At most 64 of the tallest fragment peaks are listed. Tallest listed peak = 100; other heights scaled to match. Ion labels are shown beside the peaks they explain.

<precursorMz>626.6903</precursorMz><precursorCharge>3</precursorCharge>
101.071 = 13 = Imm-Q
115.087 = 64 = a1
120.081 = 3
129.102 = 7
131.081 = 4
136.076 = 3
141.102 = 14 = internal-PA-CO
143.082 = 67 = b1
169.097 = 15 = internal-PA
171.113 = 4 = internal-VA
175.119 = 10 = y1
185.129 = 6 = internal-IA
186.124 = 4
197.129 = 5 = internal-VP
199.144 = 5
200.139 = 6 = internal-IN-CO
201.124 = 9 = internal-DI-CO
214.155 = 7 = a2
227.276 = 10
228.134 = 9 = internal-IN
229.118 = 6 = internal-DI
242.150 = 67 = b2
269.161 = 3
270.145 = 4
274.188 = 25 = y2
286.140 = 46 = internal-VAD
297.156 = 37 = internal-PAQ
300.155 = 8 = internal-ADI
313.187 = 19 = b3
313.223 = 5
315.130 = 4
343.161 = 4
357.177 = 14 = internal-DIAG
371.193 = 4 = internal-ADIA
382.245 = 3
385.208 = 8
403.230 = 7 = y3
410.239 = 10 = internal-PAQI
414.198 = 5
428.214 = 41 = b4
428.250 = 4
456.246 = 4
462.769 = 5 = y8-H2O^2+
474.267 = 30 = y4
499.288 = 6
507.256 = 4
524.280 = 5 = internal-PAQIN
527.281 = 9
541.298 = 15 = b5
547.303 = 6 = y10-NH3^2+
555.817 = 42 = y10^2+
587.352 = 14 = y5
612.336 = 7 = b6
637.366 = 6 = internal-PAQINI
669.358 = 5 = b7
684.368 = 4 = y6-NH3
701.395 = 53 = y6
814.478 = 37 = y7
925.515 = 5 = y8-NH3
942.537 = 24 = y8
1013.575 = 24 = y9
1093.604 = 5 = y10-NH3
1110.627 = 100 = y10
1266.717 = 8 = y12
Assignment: (+43.01)-VVADIAGVPAQINIAEVR
Reliability: 90%
Mods: carbamylation on the N-terminus; Elemental formula: C82H140N24O26; Cleavages seen: 17 of 17; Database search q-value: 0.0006; Observed mass: 1877.049 Da; Residues the ladder does not order: none

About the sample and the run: Enzyme used for proteolysis: trypsin. The peptide ions were fragmented by HCD.